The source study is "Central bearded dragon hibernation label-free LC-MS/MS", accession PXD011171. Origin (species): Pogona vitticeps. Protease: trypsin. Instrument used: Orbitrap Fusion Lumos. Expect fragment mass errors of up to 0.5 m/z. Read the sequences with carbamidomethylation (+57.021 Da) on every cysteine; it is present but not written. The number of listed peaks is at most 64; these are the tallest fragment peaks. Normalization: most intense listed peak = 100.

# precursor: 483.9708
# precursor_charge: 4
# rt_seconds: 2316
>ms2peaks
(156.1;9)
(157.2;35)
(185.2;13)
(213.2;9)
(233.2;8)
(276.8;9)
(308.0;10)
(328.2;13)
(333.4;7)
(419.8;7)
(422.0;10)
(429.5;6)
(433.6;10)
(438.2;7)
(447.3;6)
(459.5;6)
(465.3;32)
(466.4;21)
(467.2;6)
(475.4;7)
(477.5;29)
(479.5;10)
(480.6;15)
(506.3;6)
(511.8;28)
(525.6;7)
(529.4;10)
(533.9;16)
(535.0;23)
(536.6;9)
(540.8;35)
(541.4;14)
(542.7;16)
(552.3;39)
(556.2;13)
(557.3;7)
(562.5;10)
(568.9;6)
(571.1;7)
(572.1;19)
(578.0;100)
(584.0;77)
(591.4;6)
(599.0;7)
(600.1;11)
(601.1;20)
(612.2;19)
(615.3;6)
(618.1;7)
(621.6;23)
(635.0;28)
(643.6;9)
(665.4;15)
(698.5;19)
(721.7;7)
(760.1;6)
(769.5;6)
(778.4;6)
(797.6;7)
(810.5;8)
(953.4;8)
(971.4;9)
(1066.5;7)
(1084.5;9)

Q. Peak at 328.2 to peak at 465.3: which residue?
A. Spacing 137.1 -> histidine (H), residue mass 137.1.

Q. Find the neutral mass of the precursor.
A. 1931.854 Da, found by subtracting 1.00728 from the m/z and multiplying the difference by 4.

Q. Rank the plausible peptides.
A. ALESHCRADDLISHDGH [near certain]

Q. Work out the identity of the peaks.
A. 156.1 -> y1+, 157.2 -> a2+, 185.2 -> b2+, 213.2 -> y2+, 233.2 -> y4++, 276.8 -> y5++, 328.2 -> y3+, 333.4 -> y6++, 438.2 -> y8-H2O++, 465.3 -> y4+, 479.5 -> precursor-H2O++++, 511.8 -> b9-H2O++ or y13+++, 552.3 -> y5+, 584.0 -> y15+++, 621.6 -> y16+++, 635.0 -> b11++, 665.4 -> y6+, 698.5 -> y12++ or b6+, 778.4 -> y7+, 810.5 -> y14++